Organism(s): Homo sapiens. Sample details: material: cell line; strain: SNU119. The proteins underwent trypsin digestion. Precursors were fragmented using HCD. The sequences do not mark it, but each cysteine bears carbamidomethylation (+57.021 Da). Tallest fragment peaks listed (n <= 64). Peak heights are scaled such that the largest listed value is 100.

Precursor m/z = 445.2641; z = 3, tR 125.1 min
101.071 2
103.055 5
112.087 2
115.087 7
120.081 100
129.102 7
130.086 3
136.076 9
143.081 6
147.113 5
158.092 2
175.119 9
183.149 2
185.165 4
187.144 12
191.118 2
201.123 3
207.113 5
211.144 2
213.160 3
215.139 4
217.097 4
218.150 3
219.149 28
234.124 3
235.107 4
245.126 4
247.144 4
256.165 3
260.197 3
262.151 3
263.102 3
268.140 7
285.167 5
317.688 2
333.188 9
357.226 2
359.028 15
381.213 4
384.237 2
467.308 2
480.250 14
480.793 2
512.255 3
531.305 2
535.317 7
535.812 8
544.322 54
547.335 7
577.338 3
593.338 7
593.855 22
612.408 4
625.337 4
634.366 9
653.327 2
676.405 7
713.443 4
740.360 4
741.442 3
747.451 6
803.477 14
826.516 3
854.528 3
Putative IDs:
#1 FVQRPLLFASR [0.99]
Modified residues: none | Matched intensity: 60% | From protein: G-protein coupled receptor 39 (GPR39, O43194) | Residues: 387-397 | Protein's organism: Homo sapiens | Neutral mass: 1332.770 Da | Order not fixed by the main ion series: Q3-R4, P5-L6
Annotation:
175.119: y1
262.151: y2
333.188: y3
593.338: y5
803.477: y7
544.322: y9++
593.855: y10++
247.144: b2
531.305: b4
741.442: b6
854.528: b7
158.092: y1-NH3
245.126: y2-NH3
535.317: y9-H2O++
535.812: y9-NH3++
219.149: a2
713.443: a6
183.149: int(PL-CO)
211.144: int(PL)
285.167: int(QR)
384.237: int(VQR)
101.071: imm Q
112.087: imm R-NH3
120.081: imm F